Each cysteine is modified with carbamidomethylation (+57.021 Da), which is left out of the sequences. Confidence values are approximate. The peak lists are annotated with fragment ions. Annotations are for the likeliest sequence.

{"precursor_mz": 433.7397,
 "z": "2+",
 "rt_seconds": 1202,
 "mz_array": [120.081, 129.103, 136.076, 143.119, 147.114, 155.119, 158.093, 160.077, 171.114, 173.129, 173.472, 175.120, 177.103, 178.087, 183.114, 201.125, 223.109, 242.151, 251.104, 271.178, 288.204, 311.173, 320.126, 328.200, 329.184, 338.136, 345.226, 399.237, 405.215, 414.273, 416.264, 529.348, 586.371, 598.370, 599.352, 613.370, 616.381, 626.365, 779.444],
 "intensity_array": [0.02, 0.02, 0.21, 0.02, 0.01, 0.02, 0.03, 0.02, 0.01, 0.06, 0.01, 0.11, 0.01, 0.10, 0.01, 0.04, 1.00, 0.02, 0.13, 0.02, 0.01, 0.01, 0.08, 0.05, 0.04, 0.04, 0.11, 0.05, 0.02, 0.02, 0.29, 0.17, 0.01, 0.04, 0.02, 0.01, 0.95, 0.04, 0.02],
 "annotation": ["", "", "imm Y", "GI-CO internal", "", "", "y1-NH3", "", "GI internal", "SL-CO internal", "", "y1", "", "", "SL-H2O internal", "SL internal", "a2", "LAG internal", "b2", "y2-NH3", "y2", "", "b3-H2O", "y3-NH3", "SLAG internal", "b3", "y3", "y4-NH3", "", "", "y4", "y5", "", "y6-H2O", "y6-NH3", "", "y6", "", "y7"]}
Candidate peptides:
1) SYSLAGIR [99%]
Calculated mass: 865.4658 Da
Precursor error: -1.1 ppm
Backbone bonds with an ion: 7 of 7
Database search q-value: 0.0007
Protein's organism: Kuenenia stuttgartiensis
Order not shown by the fragments: none

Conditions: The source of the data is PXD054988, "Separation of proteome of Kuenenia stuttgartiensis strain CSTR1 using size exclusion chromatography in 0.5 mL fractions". Origin (species): Candidatus Kuenenia stuttgartensis. Sample details: run type: fraction series; strain: CSTR1; material: cell extract; extract: size exclusion fraction F18 (0.5 mL); fraction: F18. Digest: trypsin. The mass spectrometer used was Orbitrap Fusion, with HCD as the fragmentation method.